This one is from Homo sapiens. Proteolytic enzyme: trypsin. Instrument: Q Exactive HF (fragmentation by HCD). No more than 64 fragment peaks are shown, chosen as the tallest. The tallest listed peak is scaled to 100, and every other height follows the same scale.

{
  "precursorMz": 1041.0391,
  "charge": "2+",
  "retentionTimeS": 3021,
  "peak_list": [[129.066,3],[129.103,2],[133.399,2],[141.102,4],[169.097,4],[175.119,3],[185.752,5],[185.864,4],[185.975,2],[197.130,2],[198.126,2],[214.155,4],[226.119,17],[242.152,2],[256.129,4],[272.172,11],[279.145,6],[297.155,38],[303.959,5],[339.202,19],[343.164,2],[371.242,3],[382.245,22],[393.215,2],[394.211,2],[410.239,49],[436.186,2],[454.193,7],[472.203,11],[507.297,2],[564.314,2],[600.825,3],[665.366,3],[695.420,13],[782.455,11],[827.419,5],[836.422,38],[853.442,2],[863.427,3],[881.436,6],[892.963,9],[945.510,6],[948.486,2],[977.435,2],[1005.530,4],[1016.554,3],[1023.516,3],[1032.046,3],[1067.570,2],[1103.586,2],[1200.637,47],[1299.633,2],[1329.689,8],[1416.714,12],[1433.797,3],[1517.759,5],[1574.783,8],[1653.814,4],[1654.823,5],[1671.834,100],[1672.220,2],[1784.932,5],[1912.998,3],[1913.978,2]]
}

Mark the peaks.
175.119 = y1 +R; 272.172 = y2 +P; 371.242 = y3 +V; 695.420 = y7; 782.455 = y8 +S; 945.510 = y9 +Y; 1016.554 = y10 +A; 1103.586 = y11 +S; 1200.637 = y12 +P; 600.825 = y12(2+); 1329.689 = y13 +E; 1416.714 = y14 +S; 1517.759 = y15 +T; 1574.783 = y16 +G; 1671.834 = y17 +P; 836.422 = y17(2+); 1784.932 = y18 +L; 892.963 = y18(2+); 1912.998 = y19 +Q; 1005.530 = y20(2+) +P; 169.097 = b2 +AP; 297.155 = b3 +Q; 410.239 = b4 +L; 507.297 = b5 +P; 564.314 = b6 +G; 665.366 = b7 +T; 881.436 = b9 +SE; 1299.633 = b13; 1653.814 = y17-18; 1654.823 = y17-17; 827.419 = y17-18(2+); 948.486 = y19-17(2+); 279.145 = b3-18; 393.215 = b4-17; 863.427 = b9-18; 141.102 = a2; 382.245 = a4; 853.442 = a9; 1032.046 = prec-18(2+); 197.130 = internal VP; 198.126 = internal PQ-28; 214.155 = internal QL-28; 226.119 = internal PQ; 242.152 = internal QL; 256.129 = internal PGT; 339.202 = internal PQL; 343.164 = internal PGTS; 472.203 = internal PGTSE

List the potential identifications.
APQLPGTSEPSAYSPGGLVPR
How sure: 0.99
Could also be: n/a

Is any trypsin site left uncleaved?
None.

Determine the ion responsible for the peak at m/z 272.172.
The peak at m/z 272.172 belongs to y2, i.e. the last 2 residues (PR), charge 1+.

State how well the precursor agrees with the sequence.
That is an error of +2.3 ppm, since the calculated m/z is 1041.0367.

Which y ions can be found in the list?
y1, y2, y3, y7, y8, y9, y10, y11, y12, y13, y14, y15, y16, y17, y18, y19 and y20.